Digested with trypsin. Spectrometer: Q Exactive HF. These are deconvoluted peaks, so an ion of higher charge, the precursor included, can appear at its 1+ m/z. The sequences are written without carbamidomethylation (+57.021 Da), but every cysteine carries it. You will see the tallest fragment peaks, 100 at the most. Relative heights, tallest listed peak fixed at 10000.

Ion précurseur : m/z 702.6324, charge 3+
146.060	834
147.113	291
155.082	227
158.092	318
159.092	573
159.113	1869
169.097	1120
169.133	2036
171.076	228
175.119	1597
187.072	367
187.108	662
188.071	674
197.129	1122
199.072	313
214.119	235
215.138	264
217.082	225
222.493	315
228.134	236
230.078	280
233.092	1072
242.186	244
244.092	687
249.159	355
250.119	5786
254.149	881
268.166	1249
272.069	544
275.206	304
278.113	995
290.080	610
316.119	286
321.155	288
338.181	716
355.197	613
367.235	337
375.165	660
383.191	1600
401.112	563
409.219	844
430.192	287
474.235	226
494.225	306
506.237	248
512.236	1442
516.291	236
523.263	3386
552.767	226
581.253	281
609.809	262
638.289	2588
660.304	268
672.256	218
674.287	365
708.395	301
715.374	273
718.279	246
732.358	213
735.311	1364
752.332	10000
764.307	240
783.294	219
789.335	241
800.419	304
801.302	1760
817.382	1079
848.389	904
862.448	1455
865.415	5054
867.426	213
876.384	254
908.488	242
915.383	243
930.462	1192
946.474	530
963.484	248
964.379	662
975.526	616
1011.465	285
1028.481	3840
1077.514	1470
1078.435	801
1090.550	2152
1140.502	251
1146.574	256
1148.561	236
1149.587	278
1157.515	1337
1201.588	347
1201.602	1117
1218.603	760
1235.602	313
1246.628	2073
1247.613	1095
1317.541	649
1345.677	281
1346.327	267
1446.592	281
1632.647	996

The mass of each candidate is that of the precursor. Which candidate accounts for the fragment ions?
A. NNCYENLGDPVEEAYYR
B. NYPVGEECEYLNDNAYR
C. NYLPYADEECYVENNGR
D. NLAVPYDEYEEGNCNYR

Candidate B. Matching the b and y ions to the spectrum gives 2 for A, 17 for B, 2 for C and 3 for D.

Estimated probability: 99%
Identified fragments: y1-NH3 = 158.092, internal PV-CO = 169.133, y1 = 175.119, internal GE = 187.072, internal PV = 197.129, internal LN = 228.134, internal ND = 230.078, a2 = 250.119, internal PVG = 254.149, internal EC-H2O = 272.069, b2 = 278.113, internal EC = 290.080, y2-NH3 = 321.155, y2 = 338.181, b3 = 375.165, internal PVGE = 383.191, y3 = 409.219, b4 = 474.235, y4-NH3 = 506.237, internal PVGEE = 512.236, y4 = 523.263, y5 = 638.289, b6 = 660.304, y6-NH3 = 735.311, y6 = 752.332, b7 = 789.335, y7-NH3 = 848.389, y7 = 865.415, y8-NH3 = 1011.465, y8 = 1028.481, y9-NH3 = 1140.502, y9 = 1157.515, y10 = 1317.541, y11 = 1446.592, y13 = 1632.647